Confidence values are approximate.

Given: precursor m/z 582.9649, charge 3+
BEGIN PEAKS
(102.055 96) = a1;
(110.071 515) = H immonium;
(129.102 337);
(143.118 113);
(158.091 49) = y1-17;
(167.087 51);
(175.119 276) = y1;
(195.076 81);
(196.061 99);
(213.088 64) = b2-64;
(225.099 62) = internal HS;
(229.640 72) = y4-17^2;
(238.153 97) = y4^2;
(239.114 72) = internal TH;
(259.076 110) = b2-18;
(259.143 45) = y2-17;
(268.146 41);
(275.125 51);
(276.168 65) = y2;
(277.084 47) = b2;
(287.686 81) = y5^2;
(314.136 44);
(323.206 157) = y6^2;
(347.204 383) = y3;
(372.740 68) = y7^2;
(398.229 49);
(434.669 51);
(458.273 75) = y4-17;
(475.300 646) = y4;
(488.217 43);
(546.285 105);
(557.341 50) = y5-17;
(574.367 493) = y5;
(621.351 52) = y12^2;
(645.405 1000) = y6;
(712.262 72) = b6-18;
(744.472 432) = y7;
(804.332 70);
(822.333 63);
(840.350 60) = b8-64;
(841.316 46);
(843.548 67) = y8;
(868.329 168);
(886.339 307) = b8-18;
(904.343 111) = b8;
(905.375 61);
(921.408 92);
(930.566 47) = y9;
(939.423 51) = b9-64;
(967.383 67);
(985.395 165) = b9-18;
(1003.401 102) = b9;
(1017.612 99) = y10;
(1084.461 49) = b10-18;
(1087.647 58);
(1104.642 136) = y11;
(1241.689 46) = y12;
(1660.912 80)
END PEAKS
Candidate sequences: {"EM(ox)QTHSSSVVAVKATR": 0.99}
Modified residues: oxidation on M2 | Explained intensity: 78% | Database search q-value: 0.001 | Measured neutral mass: 1745.873 Da

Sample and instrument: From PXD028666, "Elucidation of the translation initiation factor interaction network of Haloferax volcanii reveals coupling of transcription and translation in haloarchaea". Species: Haloferax volcanii. Conditions of this sample: material: cytoplasmic extract, nickel affinity eluate; extract: His6-tag co-affinity isolation, tryptic digest. Proteolysis was carried out with trypsin. Mass spectrometer: LTQ Orbitrap Velos. Fragmentation method: HCD.